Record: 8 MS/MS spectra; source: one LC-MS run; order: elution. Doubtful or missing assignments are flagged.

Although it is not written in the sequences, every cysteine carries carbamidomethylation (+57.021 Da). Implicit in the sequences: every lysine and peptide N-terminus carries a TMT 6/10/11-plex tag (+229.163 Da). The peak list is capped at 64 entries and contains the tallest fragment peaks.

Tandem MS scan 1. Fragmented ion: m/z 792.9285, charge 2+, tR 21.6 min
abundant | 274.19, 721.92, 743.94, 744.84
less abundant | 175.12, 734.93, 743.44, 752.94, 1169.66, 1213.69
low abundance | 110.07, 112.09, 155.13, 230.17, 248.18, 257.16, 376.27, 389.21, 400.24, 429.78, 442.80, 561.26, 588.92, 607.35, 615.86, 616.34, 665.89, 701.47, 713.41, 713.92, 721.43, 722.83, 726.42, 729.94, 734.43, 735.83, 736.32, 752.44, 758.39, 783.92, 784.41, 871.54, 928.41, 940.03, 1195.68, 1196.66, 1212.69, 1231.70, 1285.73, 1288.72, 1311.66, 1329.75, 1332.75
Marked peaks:
mz,ion
175.12,y1
274.19,y2
389.21,y3
616.34,y5
701.47,b2
1311.66,b7
257.16,y2-NH3
871.54,b4-H3PO4
1213.69,b7-H3PO4
607.35,b7-H3PO4 2+
743.94,parent-H3PO4 2+
783.92,parent-H2O 2+
784.41,parent-NH3 2+
112.09,immonium R-NH3
230.17,cleaved tag
Suggested sequence: NKTS(ph)NLDVR [favoured, 70%] or NKT(ph)SNLDVR [outside chance, 25%]
Precursor neutral mass: 1583.842 Da

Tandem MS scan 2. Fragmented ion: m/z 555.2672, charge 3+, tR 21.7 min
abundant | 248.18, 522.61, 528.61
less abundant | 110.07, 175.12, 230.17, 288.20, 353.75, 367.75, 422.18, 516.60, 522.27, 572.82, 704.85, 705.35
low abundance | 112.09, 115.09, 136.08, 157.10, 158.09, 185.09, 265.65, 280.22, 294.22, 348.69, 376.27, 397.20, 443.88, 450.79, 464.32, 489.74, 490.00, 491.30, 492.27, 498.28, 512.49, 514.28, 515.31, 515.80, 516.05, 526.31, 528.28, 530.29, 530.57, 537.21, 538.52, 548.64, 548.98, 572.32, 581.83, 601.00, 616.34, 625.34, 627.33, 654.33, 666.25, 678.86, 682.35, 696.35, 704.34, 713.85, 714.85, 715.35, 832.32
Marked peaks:
mz,ion
175.12,y1
422.18,y3
537.21,y4
666.25,y5
294.22,b1 2+
367.75,b2 2+
158.09,y1-NH3
832.32,y7-H3PO4
450.79,b4-H3PO4 2+
515.31,b5-H3PO4 2+
572.82,b6-H3PO4 2+
616.34,b7-H3PO4 2+
696.35,b8-H3PO4 2+
522.61,parent-H3PO4 3+
112.09,immonium R-NH3
230.17,cleaved tag
Suggested sequence: KFPS(ph)EDSCR [secure, 99%]
Calculated monoisotopic mass: 1662.7843 Da
Error: -2.7 ppm
Precursor neutral mass: 1662.780 Da

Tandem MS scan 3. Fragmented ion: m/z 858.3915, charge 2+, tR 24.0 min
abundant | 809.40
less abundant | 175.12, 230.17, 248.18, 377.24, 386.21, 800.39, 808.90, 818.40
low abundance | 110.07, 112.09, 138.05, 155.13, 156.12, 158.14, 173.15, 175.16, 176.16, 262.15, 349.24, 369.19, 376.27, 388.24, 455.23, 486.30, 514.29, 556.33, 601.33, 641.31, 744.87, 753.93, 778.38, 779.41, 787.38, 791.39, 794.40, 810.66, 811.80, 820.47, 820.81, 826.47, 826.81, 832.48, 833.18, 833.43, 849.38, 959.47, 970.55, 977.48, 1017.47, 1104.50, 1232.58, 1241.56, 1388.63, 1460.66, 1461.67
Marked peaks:
mz,ion
175.12,y1
386.21,y3
377.24,b1
514.29,b2
601.33,b3
977.48,b7
369.19,y3-NH3
455.23,y4-H3PO4
641.31,y5-H3PO4
1017.47,y9-H3PO4
1104.50,y10-H3PO4
1241.56,y11-H3PO4
959.47,b7-H2O
1232.58,b9-H3PO4
349.24,a1
486.30,a2
809.40,parent-H3PO4 2+
849.38,parent-H2O 2+
110.07,immonium H
112.09,immonium R-NH3
230.17,cleaved tag
Suggested sequence: FHSSSTTWS(ph)PNR [secure, 99%]
Calculated monoisotopic mass: 1714.7667 Da
Error: +1.0 ppm
Precursor neutral mass: 1714.768 Da

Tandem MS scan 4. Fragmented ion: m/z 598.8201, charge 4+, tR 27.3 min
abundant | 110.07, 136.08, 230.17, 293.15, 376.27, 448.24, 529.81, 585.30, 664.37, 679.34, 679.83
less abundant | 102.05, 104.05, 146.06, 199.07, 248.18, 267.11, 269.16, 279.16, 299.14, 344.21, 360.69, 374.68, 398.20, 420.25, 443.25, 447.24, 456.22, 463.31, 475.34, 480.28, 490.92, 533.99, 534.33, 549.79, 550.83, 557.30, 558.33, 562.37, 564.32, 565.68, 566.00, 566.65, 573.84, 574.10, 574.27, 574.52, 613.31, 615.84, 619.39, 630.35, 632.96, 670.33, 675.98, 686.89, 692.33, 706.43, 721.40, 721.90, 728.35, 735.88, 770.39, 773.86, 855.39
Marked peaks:
mz,ion
376.27,y1
475.34,y2
562.37,y3
619.39,y4
706.43,y5
679.34,b8 2+
735.88,b9 2+
480.28,b5-H3PO4 2+
529.81,b6-H3PO4 2+
613.31,b7-H2O 2+
630.35,b8-H3PO4 2+
670.33,b8-H2O 2+
686.89,b9-H3PO4 2+
770.39,b10-H2O 2+
102.05,immonium E
230.17,cleaved tag
Suggested sequence: SKSES(ph)VSNLSESGSVK [uncertain, 50%] or SKS(ph)ESVSNLSESGSVK [outside chance, 25%] or S(ph)KSESVSNLSESGSVK [outside chance, 20%]
Precursor neutral mass: 2391.251 Da

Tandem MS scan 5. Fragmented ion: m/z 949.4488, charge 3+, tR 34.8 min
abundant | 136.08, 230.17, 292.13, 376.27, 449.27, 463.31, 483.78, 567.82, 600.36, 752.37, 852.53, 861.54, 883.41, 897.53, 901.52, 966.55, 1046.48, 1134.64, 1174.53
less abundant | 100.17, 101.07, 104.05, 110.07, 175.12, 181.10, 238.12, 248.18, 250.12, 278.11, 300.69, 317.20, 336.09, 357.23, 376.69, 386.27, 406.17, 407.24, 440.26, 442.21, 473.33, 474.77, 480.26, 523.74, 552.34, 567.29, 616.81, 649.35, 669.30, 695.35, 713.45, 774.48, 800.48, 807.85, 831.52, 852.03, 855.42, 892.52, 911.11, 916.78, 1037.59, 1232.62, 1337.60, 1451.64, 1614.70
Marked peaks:
mz,ion
376.27,y1
463.31,y2
600.36,y3
300.69,y3 2+
713.45,y4
357.23,y4 2+
800.48,y5
897.53,y6
449.27,y6 2+
1232.62,y9
616.81,y9 2+
317.20,b1
480.26,b2
567.29,b3
695.35,b4
752.37,b5
883.41,b6
1046.48,b7
1174.53,b8
1337.60,b9
1451.64,b10
1614.70,b11
440.26,y6-H2O 2+
966.55,y7-H3PO4
483.78,y7-H3PO4 2+
1037.59,y8-H3PO4
1134.64,y9-H3PO4
567.82,y9-H3PO4 2+
649.35,y10-H3PO4 2+
855.42,a6
916.78,parent-H3PO4 3+
250.12,internal-YN-CO
278.11,internal-YN
292.13,internal-YQ
336.09,internal-PAS(ph)
406.17,internal-QYN
101.07,immonium Q
104.05,immonium M
110.07,immonium H
136.08,immonium Y
230.17,cleaved tag
Suggested sequence: SYSQGMYQYNYPAS(ph)PSLHSK [secure, 99%]
Calculated monoisotopic mass: 2845.3188 Da
Error: +2.0 ppm
Precursor neutral mass: 2845.325 Da

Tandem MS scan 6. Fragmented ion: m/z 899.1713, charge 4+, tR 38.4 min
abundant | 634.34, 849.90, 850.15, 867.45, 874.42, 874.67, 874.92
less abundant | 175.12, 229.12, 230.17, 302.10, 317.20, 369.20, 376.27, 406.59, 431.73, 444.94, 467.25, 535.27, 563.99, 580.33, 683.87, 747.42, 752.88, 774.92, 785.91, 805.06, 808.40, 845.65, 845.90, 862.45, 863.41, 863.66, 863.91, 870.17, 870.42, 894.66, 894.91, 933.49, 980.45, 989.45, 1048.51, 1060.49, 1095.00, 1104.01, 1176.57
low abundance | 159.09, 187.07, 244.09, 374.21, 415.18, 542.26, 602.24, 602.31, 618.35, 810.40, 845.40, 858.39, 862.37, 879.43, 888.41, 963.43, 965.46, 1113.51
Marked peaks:
mz,ion
175.12,y1
369.20,y3
862.37,y7
752.88,y11 2+
810.40,y12 2+
317.20,b1
535.27,b3
634.34,b4
747.42,b5
862.45,b6
933.49,b7
1048.51,b8
1176.57,b9
989.45,y16-H3PO4 2+
1060.49,y18-H3PO4 2+
1104.01,y19-H3PO4 2+
874.67,parent-H3PO4 4+
894.66,parent-H2O 4+
894.91,parent-NH3 4+
302.10,internal-DAD
415.18,internal-LDAD
230.17,cleaved tag
874.92,parent-H3PO4 4+ isotope
Suggested sequence: SSMVLDADQLSAASS(ph)SDDLKGDYSQDGHR [outside chance, 35%] or SSMVLDADQLSAAS(ph)SSDDLKGDYSQDGHR [outside chance, 30%] or SSMVLDADQLSAASSS(ph)DDLKGDYSQDGHR [outside chance, 30%]
Precursor neutral mass: 3592.656 Da

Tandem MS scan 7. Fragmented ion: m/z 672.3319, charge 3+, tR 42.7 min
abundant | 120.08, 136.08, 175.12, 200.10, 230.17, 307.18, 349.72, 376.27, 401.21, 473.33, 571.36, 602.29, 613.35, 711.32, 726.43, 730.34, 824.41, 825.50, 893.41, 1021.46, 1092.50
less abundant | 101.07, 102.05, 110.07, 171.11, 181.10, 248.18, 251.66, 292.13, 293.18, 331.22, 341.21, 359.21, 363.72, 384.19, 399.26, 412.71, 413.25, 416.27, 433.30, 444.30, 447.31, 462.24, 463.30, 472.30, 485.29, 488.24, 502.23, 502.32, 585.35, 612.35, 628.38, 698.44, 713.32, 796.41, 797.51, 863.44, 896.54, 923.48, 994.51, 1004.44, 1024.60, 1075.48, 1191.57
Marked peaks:
mz,ion
175.12,y1
401.21,y3
488.24,y4
602.29,y5
730.34,y6
893.41,y7
1021.46,y8
1092.50,y9
1191.57,y10
416.27,b2
711.32,b4
824.41,b5
923.48,b6
994.51,b7
384.19,y3-NH3
713.32,y6-NH3
1004.44,y8-NH3
502.23,y8-H2O 2+
1075.48,y9-NH3
485.29,b3-H3PO4
613.35,b4-H3PO4
726.43,b5-H3PO4
825.50,b6-H3PO4
896.54,b7-H3PO4
1024.60,b8-H3PO4
796.41,a5
171.11,internal-VA
200.10,internal-AQ
292.13,internal-QY
101.07,immonium Q
102.05,immonium E
136.08,immonium Y
230.17,cleaved tag
Suggested sequence: SVS(ph)QLVAQYQNSPER [probable, 95%]
Calculated monoisotopic mass: 2013.9724 Da
Error: +0.7 ppm
Precursor neutral mass: 2013.974 Da

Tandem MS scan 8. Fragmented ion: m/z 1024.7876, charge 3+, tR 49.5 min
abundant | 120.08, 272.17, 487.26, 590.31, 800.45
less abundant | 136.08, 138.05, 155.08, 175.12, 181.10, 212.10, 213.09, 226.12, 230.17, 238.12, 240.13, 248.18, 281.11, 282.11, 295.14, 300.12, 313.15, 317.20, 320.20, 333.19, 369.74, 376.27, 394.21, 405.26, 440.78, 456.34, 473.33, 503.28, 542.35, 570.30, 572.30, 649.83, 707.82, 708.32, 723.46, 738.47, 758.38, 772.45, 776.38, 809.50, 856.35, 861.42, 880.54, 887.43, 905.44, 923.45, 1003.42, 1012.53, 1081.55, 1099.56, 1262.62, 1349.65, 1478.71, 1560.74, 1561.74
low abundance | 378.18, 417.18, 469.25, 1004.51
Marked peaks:
mz,ion
175.12,y1
333.19,y3
487.26,y5
856.35,y8
1003.42,y9
707.82,y14 2+
317.20,b1
503.28,b2
590.31,b3
800.45,b5
1012.53,b7
1099.56,b8
1262.62,b9
1349.65,b10
469.25,y5-H2O
570.30,y6-H3PO4
758.38,y8-H3PO4
905.44,y9-H3PO4
1004.51,y10-H3PO4
572.30,b3-H2O
1081.55,b8-H2O
1560.74,b12-H3PO4
772.45,a5
155.08,internal-PG
212.10,internal-PGG
213.09,internal-PD
282.11,internal-PDS-H2O
300.12,internal-PDS
313.15,internal-PGGT
120.08,immonium F
136.08,immonium Y
230.17,cleaved tag
708.32,y14 2+ isotope
Suggested sequence: SWSPLPDSYSQT(ph)PGGTVFSTT(ph)PGGTR [favoured, 80%] or SWSPLPDSYSQTPGGT(ph)VFSTT(ph)PGGTR [outside chance, 10%]
Precursor neutral mass: 3071.341 Da

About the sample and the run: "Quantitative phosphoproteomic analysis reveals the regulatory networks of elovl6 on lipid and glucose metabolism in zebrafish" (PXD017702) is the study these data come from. The analysed material came from Danio rerio. The sample: material: liver; extract: IMAC phosphopeptide enrichment; tmt mix: wild type and elovl6 knockout livers. Cleavage enzyme: trypsin. The measurements used Q Exactive Plus as the mass spectrometer and HCD for fragmentation.